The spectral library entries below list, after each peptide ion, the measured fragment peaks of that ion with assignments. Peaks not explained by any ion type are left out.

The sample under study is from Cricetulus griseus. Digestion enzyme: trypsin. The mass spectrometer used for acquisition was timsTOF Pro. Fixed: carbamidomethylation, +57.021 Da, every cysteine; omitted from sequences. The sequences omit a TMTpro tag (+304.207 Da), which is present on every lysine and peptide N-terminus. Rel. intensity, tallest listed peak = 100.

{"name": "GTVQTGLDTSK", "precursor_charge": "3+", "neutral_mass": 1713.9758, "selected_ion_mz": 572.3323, "peaks": [[362.237,17,"b1"],[435.288,17,"a2"],[445.268,11,"b2-H2O"],[451.321,23,"y1"],[463.282,81,"b2"],[534.356,37,"a3"],[538.352,33,"y2"],[562.350,100,"b3"],[639.402,30,"y3"],[662.415,8,"a4"],[690.406,28,"b4"],[736.418,5,"y4-H2O"],[754.423,27,"y4"],[831.454,10,"b6-NH3"],[848.487,17,"b6"],[867.517,15,"y5"]]}
Certainty: high

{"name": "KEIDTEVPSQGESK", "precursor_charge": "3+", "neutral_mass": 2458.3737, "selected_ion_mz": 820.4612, "peaks": [[598.368,2,"b5 2+"],[724.408,2,"y4"],[795.458,3,"b9-H2O 2+"],[852.475,2,"y5"],[939.507,3,"y6"],[1036.558,30,"y7"],[1094.658,6,"b4"],[1324.756,36,"b6"],[1423.835,45,"b7"],[1735.945,2,"b10"],[2459.370,100,"precursor"]]}
Certainty: high

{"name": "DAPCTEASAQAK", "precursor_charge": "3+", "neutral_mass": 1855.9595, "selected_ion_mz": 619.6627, "peaks": [[305.214,3,"tag ion"],[420.246,23,"b1"],[451.320,28,"y1"],[463.283,10,"a2"],[473.266,3,"b2-H2O"],[491.278,100,"b2"],[522.355,33,"y2"],[633.388,12,"y3-NH3"],[650.416,15,"y3"],[720.362,10,"a4"],[721.455,11,"y4"],[748.358,25,"b4"],[808.482,9,"y5"],[831.397,13,"b5-H2O"],[849.402,12,"b5"],[960.440,8,"b6-H2O"],[978.458,7,"b6"]]}
Certainty: high